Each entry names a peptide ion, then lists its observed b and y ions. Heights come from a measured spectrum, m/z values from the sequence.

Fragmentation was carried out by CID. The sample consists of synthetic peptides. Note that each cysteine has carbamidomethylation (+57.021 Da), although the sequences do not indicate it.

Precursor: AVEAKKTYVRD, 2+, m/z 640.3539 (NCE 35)
290.146;5 (y(2)) / 300.155;13 (b(3)) / 371.193;14 (b(4)) / 389.214;9 (y(3)) / 391.214;3 (y(6)(2+))
455.261;6 (y(7)(2+)) / 490.780;48 (y(8)(2+)) / 499.287;5 (b(5)) / 552.278;27 (y(4)) / 555.301;31 (y(9)(2+))
573.835;49 (b(10)(2+)) / 604.835;9 (y(10)(2+)) / 627.382;13 (b(6)) / 653.325;65 (y(5)) / 728.430;5 (b(7))
781.420;100 (y(6)) / 891.493;3 (b(8)) / 909.515;23 (y(7)) / 980.552;14 (y(8)) / 990.562;4 (b(9))
1109.595;6 (y(9))

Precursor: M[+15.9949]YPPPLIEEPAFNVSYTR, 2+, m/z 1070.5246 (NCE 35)
818.422;1 (y(14)(2+)) / 828.432;2 (b(7)) / 915.475;100 (y(16)(2+)) / 1054.532;3 (y(9)) / 1183.570;1 (b(10))
1312.617;3 (y(11))

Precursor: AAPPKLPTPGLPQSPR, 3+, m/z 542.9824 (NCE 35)
292.661;24 (y(5)(2+)) / 426.240;53 (y(8)(2+)) / 522.316;65 (b(11)(2+)) / 584.315;59 (y(5)) / 694.406;24 (y(13)(2+))
742.933;100 (y(14)(2+)) / 776.466;24 (b(8)) / 1043.625;6 (b(11))

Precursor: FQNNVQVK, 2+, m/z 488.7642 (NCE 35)
147.113;3 (y(1)) / 246.181;8 (y(2)) / 276.134;36 (b(2)) / 374.240;12 (y(3)) / 390.177;4 (b(3))
473.308;8 (y(4)) / 504.220;2 (b(4)) / 587.351;11 (y(5)) / 603.289;6 (b(5)) / 701.394;100 (y(6))
731.347;3 (b(6)) / 829.453;3 (y(7)) / 830.416;7 (b(7))

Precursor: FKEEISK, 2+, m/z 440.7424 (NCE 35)
147.113;7 (y(1)) / 234.145;8 (y(2)) / 276.171;19 (b(2)) / 347.229;9 (y(3)) / 367.690;24 (b(6)(2+))
405.213;7 (b(3)) / 476.271;10 (y(4)) / 534.256;3 (b(4)) / 605.314;100 (y(5)) / 647.340;6 (b(5))
733.409;21 (y(6)) / 734.372;13 (b(6))

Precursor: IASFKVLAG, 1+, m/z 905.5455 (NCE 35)
419.229;1 (b(4)) / 487.324;2 (y(5)) / 547.324;5 (b(5)) / 634.392;2 (y(6)) / 646.392;38 (b(6))
721.424;3 (y(7)) / 759.476;53 (b(7)) / 830.513;100 (b(8))

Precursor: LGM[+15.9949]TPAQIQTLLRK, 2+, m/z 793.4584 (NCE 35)
303.214;10 (y(2)) / 318.148;5 (b(3)) / 416.298;10 (y(3)) / 419.196;8 (b(4)) / 436.290;2 (y(7)(2+))
500.319;5 (y(8)(2+)) / 516.249;5 (b(5)) / 529.382;8 (y(4)) / 535.838;3 (y(9)(2+)) / 584.364;52 (y(10)(2+))
587.286;3 (b(6)) / 630.430;31 (y(5)) / 634.888;24 (y(11)(2+)) / 708.406;18 (y(12)(2+)) / 715.344;8 (b(7))
720.406;23 (b(13)(2+)) / 736.916;21 (y(13)(2+)) / 758.488;48 (y(6)) / 828.428;6 (b(8)) / 871.572;29 (y(7))
956.487;5 (b(9)) / 999.631;19 (y(8)) / 1057.535;3 (b(10)) / 1070.668;10 (y(9)) / 1167.721;100 (y(10))
1170.619;5 (b(11)) / 1268.769;15 (y(11)) / 1283.703;5 (b(12)) / 1439.804;3 (b(13))